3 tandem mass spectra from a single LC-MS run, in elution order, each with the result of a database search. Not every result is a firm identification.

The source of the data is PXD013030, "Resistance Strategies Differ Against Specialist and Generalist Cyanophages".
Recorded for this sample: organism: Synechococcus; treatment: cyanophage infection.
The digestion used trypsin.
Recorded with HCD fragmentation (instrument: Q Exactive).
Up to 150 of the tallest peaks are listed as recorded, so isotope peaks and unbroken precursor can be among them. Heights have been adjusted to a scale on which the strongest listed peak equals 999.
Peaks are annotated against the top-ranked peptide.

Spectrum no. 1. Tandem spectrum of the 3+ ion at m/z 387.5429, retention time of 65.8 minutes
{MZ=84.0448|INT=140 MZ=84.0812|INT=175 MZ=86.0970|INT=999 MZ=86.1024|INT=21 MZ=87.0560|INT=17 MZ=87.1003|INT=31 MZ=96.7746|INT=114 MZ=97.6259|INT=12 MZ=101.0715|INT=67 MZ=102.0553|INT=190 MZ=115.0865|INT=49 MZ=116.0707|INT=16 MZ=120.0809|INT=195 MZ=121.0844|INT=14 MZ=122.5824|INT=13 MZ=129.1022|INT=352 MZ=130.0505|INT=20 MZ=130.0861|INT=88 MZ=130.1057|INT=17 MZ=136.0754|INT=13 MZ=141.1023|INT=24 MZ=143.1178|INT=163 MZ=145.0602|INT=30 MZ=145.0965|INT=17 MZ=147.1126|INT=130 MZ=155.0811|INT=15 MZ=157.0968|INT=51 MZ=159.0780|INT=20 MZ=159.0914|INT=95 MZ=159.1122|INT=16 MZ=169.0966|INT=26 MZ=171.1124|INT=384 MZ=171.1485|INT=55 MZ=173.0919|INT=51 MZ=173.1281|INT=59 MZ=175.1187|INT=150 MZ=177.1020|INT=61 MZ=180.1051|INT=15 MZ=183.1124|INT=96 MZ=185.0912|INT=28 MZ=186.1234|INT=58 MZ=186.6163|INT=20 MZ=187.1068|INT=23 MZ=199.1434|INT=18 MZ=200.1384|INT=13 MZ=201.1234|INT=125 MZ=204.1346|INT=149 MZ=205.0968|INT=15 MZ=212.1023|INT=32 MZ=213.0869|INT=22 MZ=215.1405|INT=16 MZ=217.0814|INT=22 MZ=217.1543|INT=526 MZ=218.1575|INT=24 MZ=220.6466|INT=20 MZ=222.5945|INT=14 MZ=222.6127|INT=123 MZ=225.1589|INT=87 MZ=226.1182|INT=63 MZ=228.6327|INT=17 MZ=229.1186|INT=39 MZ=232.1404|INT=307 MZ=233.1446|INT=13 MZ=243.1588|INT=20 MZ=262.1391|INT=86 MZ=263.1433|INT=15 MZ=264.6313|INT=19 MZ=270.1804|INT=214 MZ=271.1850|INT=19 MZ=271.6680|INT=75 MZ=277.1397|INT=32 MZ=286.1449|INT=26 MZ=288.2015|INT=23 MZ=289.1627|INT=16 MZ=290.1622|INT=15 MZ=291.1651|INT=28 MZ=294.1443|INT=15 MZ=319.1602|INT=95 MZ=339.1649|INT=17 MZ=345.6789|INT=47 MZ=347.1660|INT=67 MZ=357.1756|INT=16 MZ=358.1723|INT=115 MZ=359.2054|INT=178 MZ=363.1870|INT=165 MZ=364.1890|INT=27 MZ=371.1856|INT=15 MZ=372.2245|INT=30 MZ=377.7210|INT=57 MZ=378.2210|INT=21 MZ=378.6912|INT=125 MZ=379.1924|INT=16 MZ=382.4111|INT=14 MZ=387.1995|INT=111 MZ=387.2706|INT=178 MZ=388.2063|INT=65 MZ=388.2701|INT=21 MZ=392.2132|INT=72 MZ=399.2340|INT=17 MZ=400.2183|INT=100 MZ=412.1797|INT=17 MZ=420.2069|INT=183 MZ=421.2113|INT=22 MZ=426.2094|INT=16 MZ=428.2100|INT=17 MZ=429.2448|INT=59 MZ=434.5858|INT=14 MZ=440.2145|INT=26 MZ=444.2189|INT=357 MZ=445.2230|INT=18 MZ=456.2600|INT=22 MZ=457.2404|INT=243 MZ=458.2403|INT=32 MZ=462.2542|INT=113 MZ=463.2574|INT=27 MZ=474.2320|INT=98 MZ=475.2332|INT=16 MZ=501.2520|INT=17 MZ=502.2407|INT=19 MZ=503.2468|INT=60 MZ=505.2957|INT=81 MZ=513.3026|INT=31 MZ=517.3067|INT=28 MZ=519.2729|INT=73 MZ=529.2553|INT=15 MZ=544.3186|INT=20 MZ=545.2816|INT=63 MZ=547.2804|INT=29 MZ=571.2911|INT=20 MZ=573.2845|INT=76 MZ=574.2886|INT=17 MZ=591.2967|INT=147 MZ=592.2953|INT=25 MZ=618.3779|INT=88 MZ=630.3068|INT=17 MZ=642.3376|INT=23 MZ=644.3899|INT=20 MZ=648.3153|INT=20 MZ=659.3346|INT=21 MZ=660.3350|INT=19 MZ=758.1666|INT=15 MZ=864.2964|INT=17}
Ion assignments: 147.1126 = y1 +K; 262.1391 = y2 +D; 363.1870 = y3 +T; 462.2542 = y4 +V; 591.2967 = y5 +E; 186.1234 = b2 +GK; 358.1723 = b3 +D(cam); 457.2404 = b4 +V; 129.1022 = y1-H2O; 130.0861 = y1-NH3; 173.0919 = y3-H2O++; 573.2845 = y5-H2O; 169.0966 = b2-NH3; 440.2145 = b4-NH3; 429.2448 = a4; 400.2183 = internal KD(cam)V; 513.3026 = internal KD(cam)VI; 84.0448 = Imm-E-H2O; 84.0812 = Imm-K-NH3; 86.0970 = Imm-L/I; 102.0553 = Imm-E; 87.1003 = Imm-L/I 13C; 130.1057 = y1-H2O 13C; 263.1433 = y2 13C; 364.1890 = y3 13C; 458.2403 = b4 13C; 463.2574 = y4 13C; 574.2886 = y5-H2O 13C; 592.2953 = y5 13C
Candidates, best first:
1. GKD(cam)VIEVTDK 35%
2. (cam)-GKDVIEVTDK 30%
3. GK(cam)DVIEVTDK 10%
Same sequence; the site is what is uncertain.

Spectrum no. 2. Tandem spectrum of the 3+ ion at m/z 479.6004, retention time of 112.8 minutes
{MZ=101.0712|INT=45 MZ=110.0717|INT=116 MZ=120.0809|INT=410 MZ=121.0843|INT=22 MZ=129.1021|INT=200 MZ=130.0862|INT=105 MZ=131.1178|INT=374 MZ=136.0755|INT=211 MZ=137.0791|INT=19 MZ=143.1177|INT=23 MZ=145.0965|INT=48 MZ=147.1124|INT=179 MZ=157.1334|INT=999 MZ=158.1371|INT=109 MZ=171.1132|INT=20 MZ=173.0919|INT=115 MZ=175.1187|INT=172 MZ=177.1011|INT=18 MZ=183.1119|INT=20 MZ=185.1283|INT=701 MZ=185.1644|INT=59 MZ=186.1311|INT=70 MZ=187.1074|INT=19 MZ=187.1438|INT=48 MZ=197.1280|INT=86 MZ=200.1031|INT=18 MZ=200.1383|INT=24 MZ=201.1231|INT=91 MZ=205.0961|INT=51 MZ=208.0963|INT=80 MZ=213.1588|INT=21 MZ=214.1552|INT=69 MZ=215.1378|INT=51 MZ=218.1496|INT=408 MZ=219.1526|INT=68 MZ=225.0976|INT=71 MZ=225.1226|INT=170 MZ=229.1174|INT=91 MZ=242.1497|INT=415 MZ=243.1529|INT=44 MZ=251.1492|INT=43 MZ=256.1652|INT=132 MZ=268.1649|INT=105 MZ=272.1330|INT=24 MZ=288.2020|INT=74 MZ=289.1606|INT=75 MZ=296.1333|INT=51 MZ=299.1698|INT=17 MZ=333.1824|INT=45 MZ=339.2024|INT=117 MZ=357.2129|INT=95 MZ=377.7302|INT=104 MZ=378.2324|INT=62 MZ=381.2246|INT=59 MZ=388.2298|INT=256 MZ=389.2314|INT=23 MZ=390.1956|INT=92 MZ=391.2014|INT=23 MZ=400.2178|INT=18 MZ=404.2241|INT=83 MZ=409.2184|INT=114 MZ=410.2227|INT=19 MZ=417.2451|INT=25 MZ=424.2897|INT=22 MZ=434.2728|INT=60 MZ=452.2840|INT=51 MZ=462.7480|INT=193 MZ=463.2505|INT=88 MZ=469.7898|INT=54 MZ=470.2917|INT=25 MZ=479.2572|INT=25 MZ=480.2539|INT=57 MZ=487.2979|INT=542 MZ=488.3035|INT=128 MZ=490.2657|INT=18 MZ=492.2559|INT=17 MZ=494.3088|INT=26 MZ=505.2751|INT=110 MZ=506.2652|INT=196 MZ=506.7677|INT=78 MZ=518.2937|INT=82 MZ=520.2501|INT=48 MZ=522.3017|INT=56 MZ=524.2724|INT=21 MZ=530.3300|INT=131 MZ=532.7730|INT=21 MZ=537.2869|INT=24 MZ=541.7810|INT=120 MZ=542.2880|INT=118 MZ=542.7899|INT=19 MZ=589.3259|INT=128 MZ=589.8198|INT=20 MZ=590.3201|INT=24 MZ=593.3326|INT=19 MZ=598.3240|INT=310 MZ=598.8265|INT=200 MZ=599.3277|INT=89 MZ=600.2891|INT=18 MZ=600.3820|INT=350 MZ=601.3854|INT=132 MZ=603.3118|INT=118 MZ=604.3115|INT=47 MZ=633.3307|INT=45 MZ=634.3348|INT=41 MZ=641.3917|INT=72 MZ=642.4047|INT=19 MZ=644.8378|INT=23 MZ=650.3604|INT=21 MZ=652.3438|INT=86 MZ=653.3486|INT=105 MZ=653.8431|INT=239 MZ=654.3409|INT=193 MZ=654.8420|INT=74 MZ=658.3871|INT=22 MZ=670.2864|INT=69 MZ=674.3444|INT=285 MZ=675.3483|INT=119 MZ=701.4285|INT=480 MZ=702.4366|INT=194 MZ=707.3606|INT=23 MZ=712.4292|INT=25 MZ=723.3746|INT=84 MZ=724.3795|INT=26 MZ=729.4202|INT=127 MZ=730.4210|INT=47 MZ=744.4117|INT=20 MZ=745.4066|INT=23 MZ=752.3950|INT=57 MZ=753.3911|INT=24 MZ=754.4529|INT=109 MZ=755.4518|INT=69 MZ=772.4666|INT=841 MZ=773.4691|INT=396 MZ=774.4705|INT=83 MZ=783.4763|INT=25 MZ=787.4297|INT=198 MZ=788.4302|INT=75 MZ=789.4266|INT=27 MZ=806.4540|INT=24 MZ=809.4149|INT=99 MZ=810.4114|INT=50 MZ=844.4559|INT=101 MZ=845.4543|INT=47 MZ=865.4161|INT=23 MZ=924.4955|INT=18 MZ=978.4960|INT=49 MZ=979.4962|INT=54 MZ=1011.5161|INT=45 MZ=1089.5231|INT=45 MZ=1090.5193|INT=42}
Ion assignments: 147.1124 = y1 +K; 218.1496 = y2 +A; 390.1956 = y4 +GD; 603.3118 = y6 +NV; 674.3444 = y7 +A; 787.4297 = y8 +L; 924.4955 = y9 +H; 462.7480 = y9++; 1011.5161 = y10 +S; 506.2652 = y10++; 541.7810 = y11++ +A; 598.3240 = y12++ +L; 242.1497 = b2 +LQ; 650.3604 = b6; 129.1021 = y1-H2O; 130.0862 = y1-NH3; 200.1383 = y2-H2O; 201.1231 = y2-NH3; 532.7730 = y11-H2O++; 653.3486 = y13-H2O++; 653.8431 = y13-NH3++; 225.1226 = b2-NH3; 633.3307 = b6-NH3; 214.1552 = a2; 296.1333 = internal ASH; 299.1698 = internal LAN; 400.2178 = internal QLAS; 409.2184 = internal LASH; 101.0712 = Imm-Q; 110.0717 = Imm-H; 219.1526 = y2 13C; 243.1529 = b2 13C; 391.2014 = y4 13C; 410.2227 = internal LASH 13C; 463.2505 = y9++ 13C; 506.7677 = y10++ 13C; 598.8265 = y12++ 13C; 599.3277 = y12++ 13C2; 604.3115 = y6 13C; 654.3409 = y13-NH3++ 13C; 654.8420 = y13-NH3++ 13C2; 675.3483 = y7 13C; 788.4302 = y8 13C; 789.4266 = y8 13C2
Candidates, best first:
1. LQLASHLANVGDAK 99%

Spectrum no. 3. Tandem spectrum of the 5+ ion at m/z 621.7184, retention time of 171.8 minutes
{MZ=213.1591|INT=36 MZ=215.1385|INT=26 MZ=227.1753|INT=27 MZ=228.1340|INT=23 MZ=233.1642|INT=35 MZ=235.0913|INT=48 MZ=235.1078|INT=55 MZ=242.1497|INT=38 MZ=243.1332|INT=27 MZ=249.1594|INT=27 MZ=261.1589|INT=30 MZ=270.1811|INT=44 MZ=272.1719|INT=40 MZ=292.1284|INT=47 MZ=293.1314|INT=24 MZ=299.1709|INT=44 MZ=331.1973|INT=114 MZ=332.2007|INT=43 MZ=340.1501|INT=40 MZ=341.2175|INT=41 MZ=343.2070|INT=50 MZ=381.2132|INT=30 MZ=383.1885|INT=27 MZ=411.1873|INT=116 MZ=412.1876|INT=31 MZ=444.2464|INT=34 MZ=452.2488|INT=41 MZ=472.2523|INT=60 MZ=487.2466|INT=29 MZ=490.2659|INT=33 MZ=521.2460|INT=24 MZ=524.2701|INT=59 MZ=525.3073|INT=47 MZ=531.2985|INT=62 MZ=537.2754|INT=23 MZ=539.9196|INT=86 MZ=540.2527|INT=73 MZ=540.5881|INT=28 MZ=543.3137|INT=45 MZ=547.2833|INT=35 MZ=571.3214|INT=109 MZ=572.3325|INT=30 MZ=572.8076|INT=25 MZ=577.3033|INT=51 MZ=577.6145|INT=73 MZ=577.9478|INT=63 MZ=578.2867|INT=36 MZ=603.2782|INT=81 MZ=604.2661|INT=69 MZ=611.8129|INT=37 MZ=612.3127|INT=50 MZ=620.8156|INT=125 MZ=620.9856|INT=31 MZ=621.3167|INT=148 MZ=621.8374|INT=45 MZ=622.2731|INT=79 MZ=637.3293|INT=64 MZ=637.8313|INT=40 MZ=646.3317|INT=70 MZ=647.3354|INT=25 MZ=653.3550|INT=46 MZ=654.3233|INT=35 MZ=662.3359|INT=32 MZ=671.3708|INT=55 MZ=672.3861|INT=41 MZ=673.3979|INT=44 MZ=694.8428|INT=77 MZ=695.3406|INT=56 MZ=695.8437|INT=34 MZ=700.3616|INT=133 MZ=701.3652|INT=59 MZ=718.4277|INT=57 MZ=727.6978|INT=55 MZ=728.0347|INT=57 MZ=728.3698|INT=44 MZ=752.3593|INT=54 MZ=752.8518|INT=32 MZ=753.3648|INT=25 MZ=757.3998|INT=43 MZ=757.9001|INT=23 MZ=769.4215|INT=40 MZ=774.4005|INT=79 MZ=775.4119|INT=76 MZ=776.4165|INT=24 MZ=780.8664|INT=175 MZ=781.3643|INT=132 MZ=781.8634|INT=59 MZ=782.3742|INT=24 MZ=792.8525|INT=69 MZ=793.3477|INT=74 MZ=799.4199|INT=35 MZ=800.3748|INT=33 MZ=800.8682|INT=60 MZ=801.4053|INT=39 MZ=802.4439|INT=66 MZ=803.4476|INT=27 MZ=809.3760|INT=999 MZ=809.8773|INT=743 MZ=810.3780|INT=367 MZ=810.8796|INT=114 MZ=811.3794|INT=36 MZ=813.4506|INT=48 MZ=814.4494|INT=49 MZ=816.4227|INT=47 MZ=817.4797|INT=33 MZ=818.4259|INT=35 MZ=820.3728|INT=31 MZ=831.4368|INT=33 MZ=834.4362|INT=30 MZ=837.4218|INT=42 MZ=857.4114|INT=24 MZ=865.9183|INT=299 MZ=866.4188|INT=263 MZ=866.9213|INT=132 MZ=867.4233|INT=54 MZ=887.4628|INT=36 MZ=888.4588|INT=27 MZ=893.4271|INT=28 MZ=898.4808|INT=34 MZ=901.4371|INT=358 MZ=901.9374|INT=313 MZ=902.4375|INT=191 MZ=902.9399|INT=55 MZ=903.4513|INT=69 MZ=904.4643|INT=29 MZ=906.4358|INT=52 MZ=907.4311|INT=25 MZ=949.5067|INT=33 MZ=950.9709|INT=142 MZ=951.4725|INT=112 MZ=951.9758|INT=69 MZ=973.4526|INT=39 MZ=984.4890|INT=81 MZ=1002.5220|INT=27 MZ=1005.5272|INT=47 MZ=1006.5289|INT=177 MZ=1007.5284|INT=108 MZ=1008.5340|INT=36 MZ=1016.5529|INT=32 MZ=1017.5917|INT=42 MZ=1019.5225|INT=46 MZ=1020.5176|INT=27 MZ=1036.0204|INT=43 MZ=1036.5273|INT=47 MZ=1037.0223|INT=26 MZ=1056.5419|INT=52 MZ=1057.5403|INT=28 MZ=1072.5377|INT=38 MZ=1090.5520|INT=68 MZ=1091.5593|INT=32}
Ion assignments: 531.2985 = y4; 646.3317 = y5 +D; 1016.5529 = y8 +LEK; 572.8076 = y9++ +Q; 637.3293 = y10++ +E; 694.8428 = y11++ +D; 752.3593 = y12++ +D; 780.8664 = y13++ +G; 809.3760 = y14++ +G; 539.9196 = y14+++; 865.9183 = y15++ +L; 577.6145 = y15+++; 901.4371 = y16++ +A; 950.9709 = y17++ +V; 1036.0204 = y19++ +GL; 444.2464 = b5; 543.3137 = b6 +V; 671.3708 = b7 +Q; 834.4362 = b8 +Y; 1090.5520 = b11 +AQG; 757.3998 = y6-NH3; 800.3748 = y14-H2O++; 800.8682 = y14-NH3++; 857.4114 = y15-NH3++; 525.3073 = b6-H2O; 653.3550 = b7-H2O; 816.4227 = b8-H2O; 1072.5377 = b11-H2O; 213.1591 = internal LV; 215.1385 = internal LT; 228.1340 = internal VQ; 235.1078 = internal YA; 242.1497 = internal QL; 243.1332 = internal LE; 270.1811 = internal GLV; 292.1284 = internal QY; 299.1709 = internal QGL; 341.2175 = internal GLVA; 540.2527 = y14+++ 13C; 540.5881 = y14+++ 13C2; 577.9478 = y15+++ 13C; 578.2867 = y15+++ 13C2; 637.8313 = y10++ 13C; 647.3354 = y5 13C; 695.3406 = y11++ 13C; 695.8437 = y11++ 13C2; 781.3643 = y13++ 13C; 781.8634 = y13++ 13C2; 809.8773 = y14++ 13C; 810.3780 = y14++ 13C2; 810.8796 = y14++ 13C3; 866.4188 = y15++ 13C; 866.9213 = y15++ 13C2; 867.4233 = y15++ 13C3; 901.9374 = y16++ 13C; 902.4375 = y16++ 13C2; 902.9399 = y16++ 13C3; 951.4725 = y17++ 13C; 951.9758 = y17++ 13C2; 1036.5273 = y19++ 13C; 1037.0223 = y19++ 13C2; 1091.5593 = b11 13C
Candidates, best first:
1. ALTTGVQYAQGLVALGGDDEQLEKDNNKR as its M+1 isotope 99%